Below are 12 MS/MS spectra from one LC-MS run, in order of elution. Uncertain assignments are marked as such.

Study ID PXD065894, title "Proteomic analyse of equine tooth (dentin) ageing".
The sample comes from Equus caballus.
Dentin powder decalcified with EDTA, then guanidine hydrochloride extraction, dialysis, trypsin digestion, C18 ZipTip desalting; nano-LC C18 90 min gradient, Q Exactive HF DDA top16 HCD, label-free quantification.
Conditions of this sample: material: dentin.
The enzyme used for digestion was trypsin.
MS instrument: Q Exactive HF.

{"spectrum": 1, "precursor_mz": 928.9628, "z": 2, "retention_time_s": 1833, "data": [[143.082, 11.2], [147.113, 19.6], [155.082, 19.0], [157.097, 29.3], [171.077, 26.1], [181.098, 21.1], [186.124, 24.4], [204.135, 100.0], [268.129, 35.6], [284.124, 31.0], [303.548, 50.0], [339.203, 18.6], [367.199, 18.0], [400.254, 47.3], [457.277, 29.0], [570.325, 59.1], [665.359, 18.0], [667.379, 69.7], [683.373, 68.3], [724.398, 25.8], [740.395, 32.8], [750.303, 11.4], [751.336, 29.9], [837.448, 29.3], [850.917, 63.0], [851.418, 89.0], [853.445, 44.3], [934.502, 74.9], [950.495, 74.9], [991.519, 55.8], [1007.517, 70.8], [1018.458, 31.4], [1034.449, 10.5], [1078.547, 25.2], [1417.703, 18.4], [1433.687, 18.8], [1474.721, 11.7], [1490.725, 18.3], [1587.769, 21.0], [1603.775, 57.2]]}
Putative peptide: VGPP(+15.99)GPSGNAGPP(+15.99)GP(+15.99)P(+15.99)GPVGK, weak, 45%; or VGPP(+15.99)GPSGNAGP(+15.99)P(+15.99)GPP(+15.99)GPVGK, very weak, 20%
Fragment ions, assuming the first: 143.082 P(+15.99)G-CO internal | 147.113 y1 | 155.082 GP internal | 157.097 b2 | 171.077 P(+15.99)G internal | 186.124 y2-H2O | 204.135 y2 | 268.129 GPP(+15.99) internal | 284.124 P(+15.99)GP(+15.99) internal | 339.203 a4 | 367.199 b4 | 400.254 y4 | 457.277 y5 | 570.325 y6 | 683.373 y7 | 740.395 y8 | 850.917 y19^2+ | 851.418 y19^2+ isotope | 853.445 y9 | 950.495 y10 | 1007.517 y11 | 1078.547 y12 | 1490.725 y17 | 1603.775 y18

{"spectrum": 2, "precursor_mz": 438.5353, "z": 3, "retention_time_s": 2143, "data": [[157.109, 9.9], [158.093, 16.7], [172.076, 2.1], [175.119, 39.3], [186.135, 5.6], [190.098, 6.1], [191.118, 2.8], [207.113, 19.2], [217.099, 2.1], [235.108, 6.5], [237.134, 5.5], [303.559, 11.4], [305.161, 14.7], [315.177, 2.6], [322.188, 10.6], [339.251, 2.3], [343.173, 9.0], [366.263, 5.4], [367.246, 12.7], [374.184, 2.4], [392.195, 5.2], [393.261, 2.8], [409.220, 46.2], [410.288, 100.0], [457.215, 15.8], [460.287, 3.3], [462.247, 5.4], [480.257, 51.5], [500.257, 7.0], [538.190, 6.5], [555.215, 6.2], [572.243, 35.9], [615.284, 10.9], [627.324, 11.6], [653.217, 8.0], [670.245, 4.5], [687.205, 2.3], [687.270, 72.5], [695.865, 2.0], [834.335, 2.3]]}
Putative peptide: (+57.02)-RENDDFASFR, moderate, 70%
Fragment ions: 157.109 y1-H2O | 158.093 y1-NH3 | 175.119 y1 | 186.135 a1 | 207.113 SF-CO internal | 217.099 SF-H2O internal | 235.108 SF internal | 305.161 y2-NH3 | 315.177 a2 | 322.188 y2 | 343.173 b2 | 392.195 y3-NH3 | 409.220 y3 | 457.215 b3 | 462.247 y4-H2O | 480.257 y4 | 555.215 b4-NH3 | 572.243 b4 | 627.324 y5 | 670.245 b5-NH3 | 687.270 b5 | 834.335 b6

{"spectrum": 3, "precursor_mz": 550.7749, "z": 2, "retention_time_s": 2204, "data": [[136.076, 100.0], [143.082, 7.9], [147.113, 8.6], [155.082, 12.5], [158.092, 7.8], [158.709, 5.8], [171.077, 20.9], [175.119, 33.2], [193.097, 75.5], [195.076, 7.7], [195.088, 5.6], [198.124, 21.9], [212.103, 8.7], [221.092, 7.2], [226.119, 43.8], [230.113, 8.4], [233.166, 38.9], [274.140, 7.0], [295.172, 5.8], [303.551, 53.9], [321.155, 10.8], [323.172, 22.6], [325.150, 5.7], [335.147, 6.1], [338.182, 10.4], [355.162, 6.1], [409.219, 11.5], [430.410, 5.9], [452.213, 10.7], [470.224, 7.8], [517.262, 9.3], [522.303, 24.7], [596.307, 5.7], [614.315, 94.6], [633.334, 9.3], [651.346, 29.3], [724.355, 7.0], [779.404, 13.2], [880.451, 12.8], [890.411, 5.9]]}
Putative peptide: GYTQQ(+0.98)LAYR, very strong, 98%
Fragment ions: 136.076 imm(Y) | 158.092 y1-NH3 | 175.119 y1 | 193.097 a2 | 212.103 TQ-H2O internal | 221.092 b2 | 230.113 TQ internal | 321.155 y2-NH3 | 338.182 y2 | 409.219 y3 | 522.303 y4 | 651.346 y5 | 779.404 y6 | 880.451 y7

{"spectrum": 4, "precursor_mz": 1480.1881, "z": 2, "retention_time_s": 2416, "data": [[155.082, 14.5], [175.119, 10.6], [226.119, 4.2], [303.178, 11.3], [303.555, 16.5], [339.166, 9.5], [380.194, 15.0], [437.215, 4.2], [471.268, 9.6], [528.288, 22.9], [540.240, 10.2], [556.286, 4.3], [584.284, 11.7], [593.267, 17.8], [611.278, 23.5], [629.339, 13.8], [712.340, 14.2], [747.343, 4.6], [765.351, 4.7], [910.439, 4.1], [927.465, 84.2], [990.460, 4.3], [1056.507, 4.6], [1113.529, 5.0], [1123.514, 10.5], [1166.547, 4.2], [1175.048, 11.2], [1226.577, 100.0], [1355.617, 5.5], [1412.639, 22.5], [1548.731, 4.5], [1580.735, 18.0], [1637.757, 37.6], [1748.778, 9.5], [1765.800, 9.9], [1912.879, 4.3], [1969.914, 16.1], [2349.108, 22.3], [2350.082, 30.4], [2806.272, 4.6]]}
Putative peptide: GPP(+15.99)GASGAPGPQGFQGPAGEP(+15.99)GEP(+15.99)GQTGPAGAR, very weak, 30%
Fragment ions: 155.082 b2 | 175.119 y1 | 226.119 PQ internal | 303.178 y3 | 339.166 PP(+15.99)GA internal | 380.194 PGPQ internal | 437.215 PGPQG internal | 471.268 y5 | 528.288 y6 | 540.240 b7 | 584.284 PGPQGF internal | 593.267 b8-H2O | 611.278 b8 | 629.339 y7 | 747.343 b10-H2O | 765.351 b10 | 910.439 y10-NH3 | 927.465 y10 | 990.460 b12 | 1056.507 y11 | 1113.529 y12 | 1166.547 y25-NH3^2+ | 1175.048 y25^2+ | 1226.577 y13 | 1355.617 y14 | 1412.639 y15 | 1580.735 y17 | 1637.757 y18 | 1748.778 y19-NH3 | 1765.800 y19 | 1912.879 y20 | 1969.914 y21 | 2349.108 y25

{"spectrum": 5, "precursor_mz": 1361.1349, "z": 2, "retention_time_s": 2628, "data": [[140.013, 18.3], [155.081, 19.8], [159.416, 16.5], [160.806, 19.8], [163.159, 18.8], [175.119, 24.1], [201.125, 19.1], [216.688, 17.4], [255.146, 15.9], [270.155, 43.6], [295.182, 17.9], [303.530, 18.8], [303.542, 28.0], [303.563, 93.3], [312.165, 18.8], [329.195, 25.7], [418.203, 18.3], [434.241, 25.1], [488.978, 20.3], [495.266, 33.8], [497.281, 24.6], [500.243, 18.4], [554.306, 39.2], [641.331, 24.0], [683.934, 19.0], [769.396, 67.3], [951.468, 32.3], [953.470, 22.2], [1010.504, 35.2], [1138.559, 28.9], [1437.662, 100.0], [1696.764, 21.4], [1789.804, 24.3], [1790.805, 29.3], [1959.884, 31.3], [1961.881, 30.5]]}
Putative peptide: GFSGLQGP(+15.99)P(+15.99)GPP(+15.99)GSP(+15.99)GEQGPSGASGPAGPR, very weak, 25%; or GFSGLQGPP(+15.99)GP(+15.99)P(+15.99)GSP(+15.99)GEQGPSGASGPAGPR, very weak, 10%
Fragment ions, assuming the first: 155.081 GP internal | 175.119 y1 | 255.146 y2-NH3 | 312.165 y3-NH3 | 329.195 y3 | 497.281 y5 | 554.306 y6 | 641.331 y7 | 769.396 y9 | 953.470 y11 | 1010.504 y12 | 1138.559 y13 | 1437.662 y16 | 1961.881 y22

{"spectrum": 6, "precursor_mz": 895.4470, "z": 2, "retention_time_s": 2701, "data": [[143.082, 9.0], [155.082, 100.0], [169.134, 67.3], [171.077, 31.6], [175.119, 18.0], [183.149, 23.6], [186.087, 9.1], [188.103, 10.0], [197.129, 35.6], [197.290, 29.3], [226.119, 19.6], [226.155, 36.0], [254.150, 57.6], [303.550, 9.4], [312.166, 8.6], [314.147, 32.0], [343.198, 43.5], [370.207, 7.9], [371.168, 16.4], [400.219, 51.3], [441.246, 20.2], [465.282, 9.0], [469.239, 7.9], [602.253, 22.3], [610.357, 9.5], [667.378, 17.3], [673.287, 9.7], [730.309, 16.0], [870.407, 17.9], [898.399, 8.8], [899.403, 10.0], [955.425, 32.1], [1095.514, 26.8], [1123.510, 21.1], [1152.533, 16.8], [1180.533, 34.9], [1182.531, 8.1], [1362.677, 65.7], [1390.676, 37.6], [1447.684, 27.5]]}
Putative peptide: SGDRGEAGPAGPAGPIGPVGA, strong, 90%
Fragment ions: 226.119 AGP internal | 254.150 GPV internal | 343.198 y4 | 400.219 y5 | 602.253 b6 | 610.357 y7 | 667.378 y8 | 673.287 b7 | 730.309 b8 | 870.407 a10 | 898.399 b10 | 899.403 b10 isotope | 955.425 b11 | 1095.514 a13 | 1123.510 b13 | 1152.533 a14 | 1180.533 b14 | 1362.677 a16 | 1390.676 b16 | 1447.684 b17

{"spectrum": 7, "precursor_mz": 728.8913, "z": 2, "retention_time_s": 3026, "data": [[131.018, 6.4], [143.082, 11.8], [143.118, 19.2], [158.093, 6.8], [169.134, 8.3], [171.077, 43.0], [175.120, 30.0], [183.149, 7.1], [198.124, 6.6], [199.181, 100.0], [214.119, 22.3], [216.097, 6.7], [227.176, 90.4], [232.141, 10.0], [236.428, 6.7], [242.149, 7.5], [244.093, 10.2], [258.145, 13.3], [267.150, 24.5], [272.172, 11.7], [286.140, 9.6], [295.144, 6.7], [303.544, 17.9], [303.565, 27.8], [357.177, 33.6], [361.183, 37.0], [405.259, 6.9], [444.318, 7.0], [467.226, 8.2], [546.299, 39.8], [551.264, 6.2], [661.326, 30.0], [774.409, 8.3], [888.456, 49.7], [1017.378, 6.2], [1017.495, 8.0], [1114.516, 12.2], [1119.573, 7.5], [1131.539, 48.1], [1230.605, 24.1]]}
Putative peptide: LLVNENLN(+0.98)SNLGR, very strong, 98%
Fragment ions: 158.093 y1-NH3 | 175.120 y1 | 199.181 a2 | 214.119 VN internal | 216.097 NE-CO internal | 227.176 b2 | 232.141 y2 | 244.093 NE internal | 357.177 ENL internal | 546.299 y5 | 661.326 y6 | 774.409 y7 | 888.456 y8 | 1017.495 y9 | 1114.516 y10-NH3 | 1131.539 y10 | 1230.605 y11

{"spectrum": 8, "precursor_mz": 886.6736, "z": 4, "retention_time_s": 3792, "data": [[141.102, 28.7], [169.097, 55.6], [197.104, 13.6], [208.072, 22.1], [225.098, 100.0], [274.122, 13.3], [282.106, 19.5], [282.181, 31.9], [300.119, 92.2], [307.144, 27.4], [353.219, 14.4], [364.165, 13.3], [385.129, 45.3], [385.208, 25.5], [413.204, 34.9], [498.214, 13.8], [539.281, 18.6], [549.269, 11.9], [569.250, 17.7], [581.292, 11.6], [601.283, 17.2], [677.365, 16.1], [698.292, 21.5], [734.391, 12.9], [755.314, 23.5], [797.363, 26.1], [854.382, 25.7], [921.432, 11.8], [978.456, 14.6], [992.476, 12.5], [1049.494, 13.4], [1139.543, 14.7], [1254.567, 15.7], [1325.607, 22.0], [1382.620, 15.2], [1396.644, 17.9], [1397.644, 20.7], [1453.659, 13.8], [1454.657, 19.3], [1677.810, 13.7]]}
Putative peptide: SHC(+57.02)IAE(+57.02)VKEDDLPSDLPALAADFAEDKEIC(+57.02)K, very weak, 15%; or SHC(+57.02)IAEVKE(+57.02)DDLPSDLPALAADFAEDKEIC(+57.02)K, very weak, 15%; or SHC(+57.02)IAEVK(+57.02)EDDLPSDLPALAADFAEDKEIC(+57.02)K, very weak, 10%; or SHC(+57.02)IAEVKED(+57.02)DLPSDLPALAADFAEDKEIC(+57.02)K, very weak, 10%
Fragment ions, assuming the first: 141.102 PA-CO internal | 169.097 PA internal | 197.104 a2 | 225.098 b2 | 274.122 C(+57.02)I internal | 282.106 PSD-H2O internal | 282.181 LPA internal | 300.119 PSD internal | 307.144 y2 | 353.219 PALA internal | 385.129 b3 | 413.204 DLPS internal | 498.214 b4 | 539.281 PALAAD internal | 549.269 y4 | 569.250 b5 | 581.292 PSDLPA internal | 677.365 y5 | 755.314 b6 | 854.382 b7 | 921.432 y7 | 992.476 y8 | 1139.543 y9 | 1254.567 y10 | 1325.607 y11 | 1396.644 y12 | 1397.644 y12 isotope | 1454.657 b12 | 1677.810 y15

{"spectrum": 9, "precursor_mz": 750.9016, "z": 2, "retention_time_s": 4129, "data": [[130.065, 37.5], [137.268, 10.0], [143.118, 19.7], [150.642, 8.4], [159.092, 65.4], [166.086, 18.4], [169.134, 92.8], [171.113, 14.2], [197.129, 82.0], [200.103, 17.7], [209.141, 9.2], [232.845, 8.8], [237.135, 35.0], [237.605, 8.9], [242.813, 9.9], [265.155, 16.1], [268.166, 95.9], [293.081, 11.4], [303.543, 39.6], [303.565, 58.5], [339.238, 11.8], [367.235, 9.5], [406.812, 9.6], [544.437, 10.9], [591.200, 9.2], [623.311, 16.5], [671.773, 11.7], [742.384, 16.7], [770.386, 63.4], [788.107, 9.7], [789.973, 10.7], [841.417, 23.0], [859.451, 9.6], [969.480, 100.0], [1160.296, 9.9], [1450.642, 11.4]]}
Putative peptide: HVSLEGFAQPVAVF, very strong, 99%
Fragment ions: 166.086 y1 | 209.141 a2 | 237.135 b2 | 265.155 y2 | 268.166 PVA internal | 367.235 PVAV internal | 623.311 b6 | 742.384 precursor-NH3^2+ | 770.386 b7 | 841.417 b8 | 969.480 b9

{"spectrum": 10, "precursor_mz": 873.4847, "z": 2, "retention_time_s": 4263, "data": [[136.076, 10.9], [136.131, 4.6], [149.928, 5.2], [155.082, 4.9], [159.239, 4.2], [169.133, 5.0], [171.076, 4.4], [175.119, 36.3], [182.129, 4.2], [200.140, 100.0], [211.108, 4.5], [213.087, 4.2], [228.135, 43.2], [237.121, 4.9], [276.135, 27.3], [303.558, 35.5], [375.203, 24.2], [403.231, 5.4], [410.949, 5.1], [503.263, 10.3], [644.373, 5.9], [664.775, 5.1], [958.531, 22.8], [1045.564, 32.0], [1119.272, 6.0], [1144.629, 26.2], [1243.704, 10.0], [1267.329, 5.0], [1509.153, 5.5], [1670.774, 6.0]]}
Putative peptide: (+57.02)-GIFQVVSGGTVLQLDR, moderate, 70%
Fragment ions: 175.119 y1 | 200.140 a2 | 228.135 b2 | 276.135 FQ internal | 375.203 b3 | 403.231 y3 | 503.263 b4 | 644.373 y5 | 958.531 y9 | 1045.564 y10 | 1144.629 y11 | 1243.704 y12

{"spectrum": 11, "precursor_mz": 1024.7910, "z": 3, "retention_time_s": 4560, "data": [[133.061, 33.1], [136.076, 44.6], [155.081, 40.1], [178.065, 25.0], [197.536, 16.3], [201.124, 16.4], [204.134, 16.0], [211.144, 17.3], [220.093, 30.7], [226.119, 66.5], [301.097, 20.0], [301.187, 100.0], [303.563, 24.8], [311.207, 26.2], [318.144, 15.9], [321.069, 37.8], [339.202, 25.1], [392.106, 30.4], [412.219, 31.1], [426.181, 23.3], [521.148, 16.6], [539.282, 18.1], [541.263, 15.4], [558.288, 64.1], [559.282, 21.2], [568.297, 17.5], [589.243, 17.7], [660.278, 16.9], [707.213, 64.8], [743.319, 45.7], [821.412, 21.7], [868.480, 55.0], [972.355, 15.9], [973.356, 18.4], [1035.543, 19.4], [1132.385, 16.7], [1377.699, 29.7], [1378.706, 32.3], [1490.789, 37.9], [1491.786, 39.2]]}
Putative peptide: no confident match

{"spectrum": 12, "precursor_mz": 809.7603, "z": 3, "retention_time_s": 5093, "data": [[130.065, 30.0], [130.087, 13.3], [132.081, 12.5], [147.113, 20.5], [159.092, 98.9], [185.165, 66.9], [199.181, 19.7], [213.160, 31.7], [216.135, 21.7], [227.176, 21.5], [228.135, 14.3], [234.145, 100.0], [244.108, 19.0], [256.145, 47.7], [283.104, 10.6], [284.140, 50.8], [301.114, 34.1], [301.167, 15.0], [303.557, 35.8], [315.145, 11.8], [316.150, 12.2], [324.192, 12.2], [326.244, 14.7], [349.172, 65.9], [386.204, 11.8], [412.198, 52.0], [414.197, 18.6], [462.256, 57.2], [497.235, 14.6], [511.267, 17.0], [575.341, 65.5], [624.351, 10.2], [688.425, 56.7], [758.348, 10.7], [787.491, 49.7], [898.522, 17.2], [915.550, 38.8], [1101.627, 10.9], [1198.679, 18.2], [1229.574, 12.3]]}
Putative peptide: LVN(+0.98)GQLTGWGDSPWQVILLDSK, moderate, 75%; or LVNGQ(+0.98)LTGWGDSPWQVILLDSK, very weak, 10%
Fragment ions, assuming the first: 130.087 y1-NH3 | 147.113 y1 | 159.092 imm(W) | 185.165 a2 | 199.181 IL-CO internal | 213.160 b2 | 216.135 y2-H2O | 227.176 IL internal | 228.135 QV internal | 234.145 y2 | 244.108 GW internal | 256.145 PW-CO internal | 284.140 PW internal | 301.114 N(+0.98)GQ internal | 315.145 WQ internal | 316.150 LDS internal | 326.244 VIL internal | 349.172 y3 | 412.198 PWQ internal | 414.197 N(+0.98)GQL internal | 462.256 y4 | 511.267 PWQV internal | 575.341 y5 | 624.351 PWQVI internal | 688.425 y6 | 787.491 y7 | 898.522 y8-NH3 | 915.550 y8 | 1101.627 y9 | 1198.679 y10 | 1229.574 b12